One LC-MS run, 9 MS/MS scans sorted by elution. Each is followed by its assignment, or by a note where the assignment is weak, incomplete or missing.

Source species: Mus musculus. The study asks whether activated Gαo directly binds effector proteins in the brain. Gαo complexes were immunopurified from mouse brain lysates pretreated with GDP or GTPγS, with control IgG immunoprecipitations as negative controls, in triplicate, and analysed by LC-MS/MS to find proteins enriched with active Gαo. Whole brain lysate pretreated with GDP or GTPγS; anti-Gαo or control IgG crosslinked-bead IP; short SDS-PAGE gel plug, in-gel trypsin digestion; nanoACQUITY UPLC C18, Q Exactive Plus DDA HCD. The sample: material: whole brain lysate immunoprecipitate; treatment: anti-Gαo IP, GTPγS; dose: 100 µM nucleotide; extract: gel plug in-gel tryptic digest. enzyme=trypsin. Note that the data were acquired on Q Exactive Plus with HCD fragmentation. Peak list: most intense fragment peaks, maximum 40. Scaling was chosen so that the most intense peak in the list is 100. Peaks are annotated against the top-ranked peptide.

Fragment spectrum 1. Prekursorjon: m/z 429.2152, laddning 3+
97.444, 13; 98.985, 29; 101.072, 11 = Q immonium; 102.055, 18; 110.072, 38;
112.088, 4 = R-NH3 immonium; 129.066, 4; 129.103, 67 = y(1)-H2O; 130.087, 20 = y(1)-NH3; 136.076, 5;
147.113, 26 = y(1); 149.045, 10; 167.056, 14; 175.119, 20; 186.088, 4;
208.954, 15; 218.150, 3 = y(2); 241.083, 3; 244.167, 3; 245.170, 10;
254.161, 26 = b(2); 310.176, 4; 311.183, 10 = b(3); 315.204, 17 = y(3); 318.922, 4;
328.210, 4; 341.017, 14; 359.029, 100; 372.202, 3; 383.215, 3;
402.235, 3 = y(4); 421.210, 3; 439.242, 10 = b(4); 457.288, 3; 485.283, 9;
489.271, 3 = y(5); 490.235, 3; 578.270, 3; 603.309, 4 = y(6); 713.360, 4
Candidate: RPGQQDNSSPAK with an M+1 precursor
Confidence: 99%
Next best: nothing close
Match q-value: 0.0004; Source protein: Serine/threonine-protein kinase WNK2 (Wnk2, Q3UH66)

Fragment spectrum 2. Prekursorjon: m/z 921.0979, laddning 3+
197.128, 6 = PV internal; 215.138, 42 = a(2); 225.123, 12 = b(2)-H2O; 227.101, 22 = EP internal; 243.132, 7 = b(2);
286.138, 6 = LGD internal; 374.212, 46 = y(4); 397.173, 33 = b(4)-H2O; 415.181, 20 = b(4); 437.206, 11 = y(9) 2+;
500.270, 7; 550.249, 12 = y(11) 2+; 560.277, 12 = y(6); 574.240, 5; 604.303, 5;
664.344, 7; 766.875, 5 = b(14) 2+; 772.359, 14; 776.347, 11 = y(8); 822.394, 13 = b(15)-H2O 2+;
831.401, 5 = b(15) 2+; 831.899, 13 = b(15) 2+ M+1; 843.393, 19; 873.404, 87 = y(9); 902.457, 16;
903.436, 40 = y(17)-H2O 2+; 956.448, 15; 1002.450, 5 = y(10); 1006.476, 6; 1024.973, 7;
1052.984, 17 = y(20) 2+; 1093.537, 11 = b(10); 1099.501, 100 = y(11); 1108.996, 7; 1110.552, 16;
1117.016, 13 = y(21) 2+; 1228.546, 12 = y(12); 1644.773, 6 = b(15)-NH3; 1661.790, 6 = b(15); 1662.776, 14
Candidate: ELGDIQGHSRPVNEEPEPSEADAAGR with an M+1 precursor
Confidence: 90%
Next best: nothing close
Source protein: Sperm antigen with calponin homology and coiled-coil domains 1 (Specc1, A0A0J9YTU3)

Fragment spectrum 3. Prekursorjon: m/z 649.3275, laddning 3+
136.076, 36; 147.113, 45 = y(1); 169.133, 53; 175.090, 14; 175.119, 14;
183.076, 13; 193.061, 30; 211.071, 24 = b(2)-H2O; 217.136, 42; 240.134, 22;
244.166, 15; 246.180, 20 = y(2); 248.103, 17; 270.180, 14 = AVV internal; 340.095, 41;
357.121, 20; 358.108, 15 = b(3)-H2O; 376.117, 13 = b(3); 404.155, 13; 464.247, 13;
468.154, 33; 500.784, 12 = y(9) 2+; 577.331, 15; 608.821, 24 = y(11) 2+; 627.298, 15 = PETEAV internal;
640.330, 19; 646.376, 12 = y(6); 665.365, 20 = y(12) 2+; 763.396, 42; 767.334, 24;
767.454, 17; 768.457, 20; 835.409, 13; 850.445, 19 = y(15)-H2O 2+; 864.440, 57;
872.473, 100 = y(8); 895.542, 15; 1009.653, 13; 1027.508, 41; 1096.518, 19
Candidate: [+42.0106]-EGM[+15.9949]QLISEKPETEAVVK
Confidence: 80%
Next best: nothing close

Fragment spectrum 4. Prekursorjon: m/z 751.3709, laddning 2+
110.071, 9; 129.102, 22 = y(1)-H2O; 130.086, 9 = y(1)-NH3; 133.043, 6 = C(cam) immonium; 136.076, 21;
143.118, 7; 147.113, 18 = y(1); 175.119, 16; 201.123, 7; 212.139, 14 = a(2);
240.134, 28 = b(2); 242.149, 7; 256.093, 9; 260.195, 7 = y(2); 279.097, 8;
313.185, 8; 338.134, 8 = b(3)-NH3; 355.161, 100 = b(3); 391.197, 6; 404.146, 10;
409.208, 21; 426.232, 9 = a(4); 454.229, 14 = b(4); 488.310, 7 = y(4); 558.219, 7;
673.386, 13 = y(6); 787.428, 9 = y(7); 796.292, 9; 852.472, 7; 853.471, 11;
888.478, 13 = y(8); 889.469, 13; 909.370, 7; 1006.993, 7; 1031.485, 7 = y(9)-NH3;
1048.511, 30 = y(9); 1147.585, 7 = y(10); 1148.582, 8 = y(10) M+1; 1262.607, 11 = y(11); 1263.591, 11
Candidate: [+26.0157]-VNDVC[+57.0215]TNGQDLIK
Confidence: 85%
Next best: nothing close
Error: +2.0 ppm; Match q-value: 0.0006; Source protein: Spectrin alpha chain, non-erythrocytic 1 (Sptan1, P16546)

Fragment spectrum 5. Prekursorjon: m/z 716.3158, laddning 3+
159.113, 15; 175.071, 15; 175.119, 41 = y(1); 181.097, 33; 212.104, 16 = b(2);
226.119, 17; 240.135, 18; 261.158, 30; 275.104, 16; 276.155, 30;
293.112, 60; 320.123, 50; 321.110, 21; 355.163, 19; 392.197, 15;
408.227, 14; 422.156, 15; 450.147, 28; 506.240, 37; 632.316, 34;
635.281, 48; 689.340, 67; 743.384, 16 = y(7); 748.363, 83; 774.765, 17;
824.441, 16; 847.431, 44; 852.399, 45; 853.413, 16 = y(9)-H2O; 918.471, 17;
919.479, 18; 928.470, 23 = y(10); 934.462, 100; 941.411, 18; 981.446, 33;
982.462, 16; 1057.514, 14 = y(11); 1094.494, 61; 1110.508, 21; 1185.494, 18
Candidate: NPAVMMGAEGMEGGASGSLHSR with an M+1 precursor
Confidence: 35%
Next best: N[+0.9840]PAVMMGAEGMEGGASGSLHSR (25%)

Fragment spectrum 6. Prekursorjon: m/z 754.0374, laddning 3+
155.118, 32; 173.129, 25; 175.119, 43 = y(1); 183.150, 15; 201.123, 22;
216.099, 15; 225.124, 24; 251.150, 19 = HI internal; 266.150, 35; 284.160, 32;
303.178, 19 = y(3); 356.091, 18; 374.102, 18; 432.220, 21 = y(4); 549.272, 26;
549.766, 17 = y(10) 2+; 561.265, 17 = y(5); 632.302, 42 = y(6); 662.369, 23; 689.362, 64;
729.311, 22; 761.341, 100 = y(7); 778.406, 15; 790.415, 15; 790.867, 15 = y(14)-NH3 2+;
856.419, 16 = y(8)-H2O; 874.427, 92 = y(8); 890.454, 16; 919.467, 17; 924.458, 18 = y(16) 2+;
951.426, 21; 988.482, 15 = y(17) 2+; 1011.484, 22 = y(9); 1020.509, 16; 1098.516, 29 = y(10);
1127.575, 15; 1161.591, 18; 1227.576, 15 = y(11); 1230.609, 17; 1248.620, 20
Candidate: [+43.0058]-LQQHIQELESHLEAEEGAR
Confidence: 75%
Next best: nothing close

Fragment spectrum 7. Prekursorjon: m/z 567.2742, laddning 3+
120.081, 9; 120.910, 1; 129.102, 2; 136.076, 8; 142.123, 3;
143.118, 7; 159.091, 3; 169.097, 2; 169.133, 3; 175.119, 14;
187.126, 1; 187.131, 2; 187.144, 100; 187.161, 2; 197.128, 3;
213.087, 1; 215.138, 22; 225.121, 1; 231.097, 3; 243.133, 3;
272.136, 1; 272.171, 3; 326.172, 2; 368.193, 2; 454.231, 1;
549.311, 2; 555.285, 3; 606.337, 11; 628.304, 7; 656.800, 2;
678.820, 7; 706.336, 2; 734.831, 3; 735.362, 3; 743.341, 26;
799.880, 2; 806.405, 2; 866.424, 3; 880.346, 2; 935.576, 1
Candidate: unknown

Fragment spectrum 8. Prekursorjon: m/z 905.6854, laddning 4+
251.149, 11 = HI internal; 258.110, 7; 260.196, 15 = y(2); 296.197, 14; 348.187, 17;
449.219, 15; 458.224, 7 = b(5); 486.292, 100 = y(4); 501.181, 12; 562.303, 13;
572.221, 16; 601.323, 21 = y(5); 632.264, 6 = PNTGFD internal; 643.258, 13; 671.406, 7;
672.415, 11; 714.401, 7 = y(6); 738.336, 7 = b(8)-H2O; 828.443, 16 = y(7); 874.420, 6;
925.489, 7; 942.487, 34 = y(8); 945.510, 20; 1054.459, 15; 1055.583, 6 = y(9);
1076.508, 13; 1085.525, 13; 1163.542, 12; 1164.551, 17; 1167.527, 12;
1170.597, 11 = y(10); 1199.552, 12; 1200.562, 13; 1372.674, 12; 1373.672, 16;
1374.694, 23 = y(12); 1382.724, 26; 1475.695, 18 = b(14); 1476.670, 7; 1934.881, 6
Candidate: ADIGTPSNFQHIGHVGWDPNTGFDLNNLDPELK with an M+1 precursor
Confidence: 65%
Next best: ADIGTPSNFQHIGHVGWDPN[+0.9840]TGFDLNNLDPELK (10%); ADIGTPSNFQ[+0.9840]HIGHVGWDPNTGFDLNNLDPELK (5%)
Source protein: Actin nucleation-promoting factor WASL (Wasl, Q91YD9)

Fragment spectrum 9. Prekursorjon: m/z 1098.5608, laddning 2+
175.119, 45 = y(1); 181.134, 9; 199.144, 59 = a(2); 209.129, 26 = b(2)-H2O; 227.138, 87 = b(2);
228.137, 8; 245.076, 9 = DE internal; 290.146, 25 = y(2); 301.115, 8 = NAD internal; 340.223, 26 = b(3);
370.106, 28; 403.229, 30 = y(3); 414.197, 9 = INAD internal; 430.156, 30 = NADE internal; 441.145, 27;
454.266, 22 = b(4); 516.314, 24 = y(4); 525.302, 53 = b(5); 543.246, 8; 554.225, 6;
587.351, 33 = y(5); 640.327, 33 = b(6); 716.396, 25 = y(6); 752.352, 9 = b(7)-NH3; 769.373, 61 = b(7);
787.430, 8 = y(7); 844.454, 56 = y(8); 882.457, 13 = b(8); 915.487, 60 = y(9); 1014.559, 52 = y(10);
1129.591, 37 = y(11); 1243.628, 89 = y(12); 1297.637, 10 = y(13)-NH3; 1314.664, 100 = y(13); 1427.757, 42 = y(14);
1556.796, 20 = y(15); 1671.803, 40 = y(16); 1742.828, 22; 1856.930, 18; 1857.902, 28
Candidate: [+42.0106]-ALINADELANDVAGAEALLDR
Confidence: 80%
Next best: nothing close